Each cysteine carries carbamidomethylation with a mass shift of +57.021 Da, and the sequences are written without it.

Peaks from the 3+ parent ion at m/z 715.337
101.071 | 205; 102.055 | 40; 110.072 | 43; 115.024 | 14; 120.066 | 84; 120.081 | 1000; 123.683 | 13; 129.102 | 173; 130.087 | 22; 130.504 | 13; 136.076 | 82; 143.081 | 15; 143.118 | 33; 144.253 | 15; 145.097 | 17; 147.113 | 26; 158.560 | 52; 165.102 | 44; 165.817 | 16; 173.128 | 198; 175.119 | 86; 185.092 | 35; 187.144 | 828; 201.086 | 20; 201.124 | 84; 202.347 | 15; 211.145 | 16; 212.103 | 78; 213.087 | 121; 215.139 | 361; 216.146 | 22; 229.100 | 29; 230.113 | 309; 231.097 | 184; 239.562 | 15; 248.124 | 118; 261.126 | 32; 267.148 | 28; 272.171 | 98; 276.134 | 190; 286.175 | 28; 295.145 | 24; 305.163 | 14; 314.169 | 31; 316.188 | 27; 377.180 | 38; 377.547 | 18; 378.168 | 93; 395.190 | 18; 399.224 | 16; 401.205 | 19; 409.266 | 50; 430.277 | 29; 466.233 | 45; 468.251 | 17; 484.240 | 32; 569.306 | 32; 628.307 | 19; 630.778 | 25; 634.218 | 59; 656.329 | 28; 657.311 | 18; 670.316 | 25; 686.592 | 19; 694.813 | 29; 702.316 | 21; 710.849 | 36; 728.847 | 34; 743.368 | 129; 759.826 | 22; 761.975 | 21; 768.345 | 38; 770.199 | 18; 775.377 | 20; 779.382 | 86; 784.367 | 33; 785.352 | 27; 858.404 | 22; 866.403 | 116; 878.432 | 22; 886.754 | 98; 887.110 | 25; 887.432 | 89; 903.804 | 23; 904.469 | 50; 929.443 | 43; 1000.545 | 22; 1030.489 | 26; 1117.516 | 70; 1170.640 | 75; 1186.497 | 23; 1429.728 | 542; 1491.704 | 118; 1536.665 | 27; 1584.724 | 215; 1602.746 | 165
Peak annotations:
Imm-Q 101.071
y1-H2O 102.055
Imm-H 110.072
y1 120.066
Imm-F 120.081
int(LS-CO) 173.128
a2 187.144
int(LS) 201.124
b2 215.139
y2-H2O 230.113
y2-NH3 231.097
y2 248.124
int(FF-CO) 267.148
int(QF) 276.134
int(FF) 295.145
b3 316.188
y3-H2O 377.180
y3-NH3 378.168
y3 395.190
b4-H2O 399.224
y5 670.316
b14-H2O(2+) 728.847
b16-H2O(2+) 866.403
b15-H2O 1584.724
b15 1602.746
Best candidate: TLTTSGTLSTHMDQQFFQT (fairly confident)
Modified residues: none
Formula: C92H142N24O33S
Matched intensity: 57%
Bonds covered: 7 of 18
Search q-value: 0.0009
Source protein: Integrin beta-4 (ITGB4, P16144)
Position in protein: 1804-1822
Taxon: Homo sapiens
Precursor neutral mass: 2142.989 Da
Stretches of unproven order: T1-L2, T4-Q14

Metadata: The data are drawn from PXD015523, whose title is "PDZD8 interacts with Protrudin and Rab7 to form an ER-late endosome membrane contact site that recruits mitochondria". Sample: Homo sapiens. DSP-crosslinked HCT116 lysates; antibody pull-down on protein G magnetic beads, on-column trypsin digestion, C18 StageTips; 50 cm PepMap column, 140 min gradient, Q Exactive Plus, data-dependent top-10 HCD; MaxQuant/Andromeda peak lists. Protein digestion was performed with trypsin. Instrument for these spectra: Q Exactive Plus. Fragment m/z values are singly charged equivalents where a charge could be assigned, and as recorded otherwise.